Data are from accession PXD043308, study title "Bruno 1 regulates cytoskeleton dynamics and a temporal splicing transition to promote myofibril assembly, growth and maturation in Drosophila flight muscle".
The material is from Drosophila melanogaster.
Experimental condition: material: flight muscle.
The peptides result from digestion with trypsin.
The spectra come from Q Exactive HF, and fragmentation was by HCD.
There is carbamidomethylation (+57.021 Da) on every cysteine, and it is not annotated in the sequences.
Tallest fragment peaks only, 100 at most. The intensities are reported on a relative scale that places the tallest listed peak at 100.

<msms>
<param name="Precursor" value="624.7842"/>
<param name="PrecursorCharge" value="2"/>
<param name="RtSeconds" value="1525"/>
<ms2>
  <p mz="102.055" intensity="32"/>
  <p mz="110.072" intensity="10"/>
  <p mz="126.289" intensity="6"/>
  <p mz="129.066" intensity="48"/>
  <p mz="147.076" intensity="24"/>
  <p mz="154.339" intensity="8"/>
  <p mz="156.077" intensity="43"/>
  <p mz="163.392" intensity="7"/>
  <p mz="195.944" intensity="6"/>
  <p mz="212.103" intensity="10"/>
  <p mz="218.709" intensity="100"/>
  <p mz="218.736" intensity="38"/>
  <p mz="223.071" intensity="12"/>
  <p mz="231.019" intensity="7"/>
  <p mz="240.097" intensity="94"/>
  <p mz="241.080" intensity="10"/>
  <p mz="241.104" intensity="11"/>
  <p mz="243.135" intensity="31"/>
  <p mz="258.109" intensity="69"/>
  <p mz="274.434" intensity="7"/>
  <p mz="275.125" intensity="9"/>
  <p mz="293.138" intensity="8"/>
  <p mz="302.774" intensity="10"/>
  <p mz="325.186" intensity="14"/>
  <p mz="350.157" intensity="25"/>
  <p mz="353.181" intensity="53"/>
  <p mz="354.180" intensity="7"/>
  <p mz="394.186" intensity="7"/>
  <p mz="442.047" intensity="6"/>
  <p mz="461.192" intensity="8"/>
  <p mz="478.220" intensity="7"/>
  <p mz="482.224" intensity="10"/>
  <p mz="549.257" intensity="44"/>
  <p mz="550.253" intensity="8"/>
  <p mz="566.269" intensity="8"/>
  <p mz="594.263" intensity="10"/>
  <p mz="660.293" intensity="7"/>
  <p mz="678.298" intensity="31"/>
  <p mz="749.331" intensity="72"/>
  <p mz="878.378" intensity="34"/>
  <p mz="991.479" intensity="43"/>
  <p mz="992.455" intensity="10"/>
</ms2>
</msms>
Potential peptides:
1. EQLEAEAQGHH 0.99
Elemental formula: C51H77N17O20; Calculated monoisotopic mass: 1247.5531 Da; Precursor mass error: +0.6 ppm; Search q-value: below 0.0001; Protein match: ATP synthase subunit d, mitochondrial (ATPsynD, Q24251); Protein positions: 168-178; Organism: Drosophila melanogaster; Order taken from the database: E1-Q2
Annotated peaks: {"156.08": "y1", "293.14": "y2", "350.16": "y3", "478.22": "y4", "549.26": "y5", "275.13": "y5++", "678.30": "y6", "749.33": "y7", "878.38": "y8", "991.48": "y9", "258.11": "b2", "461.19": "y4-NH3", "660.29": "y6-H2O", "240.10": "b2-H2O", "241.08": "b2-NH3", "353.18": "b3-H2O", "482.22": "b4-H2O", "102.06": "a1", "243.14": "internal LE", "394.19": "internal AQGH", "110.07": "imm(H)"}